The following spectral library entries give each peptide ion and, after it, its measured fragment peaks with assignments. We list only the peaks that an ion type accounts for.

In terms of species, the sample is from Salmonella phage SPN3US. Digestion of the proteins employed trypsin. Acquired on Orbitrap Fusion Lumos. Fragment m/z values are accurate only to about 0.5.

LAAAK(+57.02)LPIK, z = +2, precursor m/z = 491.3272
- 147.25, 40.7 y1
- 157.24, 88.3 a2
- 185.28, 85.0 b2
- 256.24, 20.9 b3
- 260.24, 9.6 y2
- 327.30, 9.6 b4
- 328.31, 19.5 y5²⁺
- 357.31, 65.2 y3
- 358.35, 9.9 y3 isotope
- 399.36, 63.1 y7²⁺
- 434.86, 54.7 y8²⁺
- 470.38, 31.3 y4
- 512.35, 24.9 b5
- 625.40, 17.1 b6
- 655.44, 25.6 y5
- 722.43, 8.7 b7
- 726.45, 46.7 y6
- 797.49, 100.0 y7
- 798.42, 9.1 y7 isotope
- 868.55, 47.4 y8
Confidence: 90%